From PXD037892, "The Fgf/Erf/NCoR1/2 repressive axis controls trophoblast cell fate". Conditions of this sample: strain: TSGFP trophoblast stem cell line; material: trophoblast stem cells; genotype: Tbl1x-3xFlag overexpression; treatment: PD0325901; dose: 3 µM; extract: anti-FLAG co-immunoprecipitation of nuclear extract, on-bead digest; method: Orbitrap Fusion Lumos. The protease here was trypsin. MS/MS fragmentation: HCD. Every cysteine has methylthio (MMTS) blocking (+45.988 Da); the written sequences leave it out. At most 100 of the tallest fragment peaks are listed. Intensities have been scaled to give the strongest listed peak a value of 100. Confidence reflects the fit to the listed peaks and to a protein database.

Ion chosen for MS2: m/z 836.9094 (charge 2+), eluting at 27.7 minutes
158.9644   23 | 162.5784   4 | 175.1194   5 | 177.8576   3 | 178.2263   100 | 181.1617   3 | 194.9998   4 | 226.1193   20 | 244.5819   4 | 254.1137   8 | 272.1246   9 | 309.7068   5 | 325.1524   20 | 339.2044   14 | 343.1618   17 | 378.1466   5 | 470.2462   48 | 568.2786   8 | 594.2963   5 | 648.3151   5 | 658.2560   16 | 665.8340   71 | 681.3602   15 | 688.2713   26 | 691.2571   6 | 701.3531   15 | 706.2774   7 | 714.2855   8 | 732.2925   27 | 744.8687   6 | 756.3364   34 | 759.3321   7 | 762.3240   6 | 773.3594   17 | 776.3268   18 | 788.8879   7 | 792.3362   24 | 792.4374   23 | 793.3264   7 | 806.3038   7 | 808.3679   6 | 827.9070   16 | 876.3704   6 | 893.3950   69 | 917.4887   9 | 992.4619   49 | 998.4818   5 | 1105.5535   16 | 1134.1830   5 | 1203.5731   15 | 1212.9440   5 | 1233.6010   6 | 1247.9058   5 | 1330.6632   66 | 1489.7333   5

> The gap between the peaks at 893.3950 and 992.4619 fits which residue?
For a gap of 99.0669, the match is valine (V), with residue mass 99.0684.

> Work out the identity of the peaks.
175.1194 [y1], 226.1193 [internal PQ], 254.1137 [b3-H2O], 272.1246 [b3], 325.1524 [b4-H2O], 339.2044 [internal PQI], 343.1618 [b4], 470.2462 [y4], 568.2786 [b6], 665.8340 [y12++], 681.3602 [b7], 701.3531 [y13++], 744.8687 [y14++], 756.3364 [y7], 827.9070 [parent-H2O++], 876.3704 [y8-NH3], 893.3950 [y8], 917.4887 [b9], 992.4619 [y9], 1105.5535 [y10], 1203.5731 [b12], 1233.6010 [y11], 1330.6632 [y12]

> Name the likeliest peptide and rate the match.
PSSAPQIVHGNDHASR, probability 99%

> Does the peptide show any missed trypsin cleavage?
Zero missed sites.

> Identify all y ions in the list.
y1, y4, y7, y8, y9, y10, y11, y12, y13 and y14.

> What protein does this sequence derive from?
Guanine nucleotide-binding protein-like 3-like protein (Gnl3l, Q6PGG6), residues 33 to 48.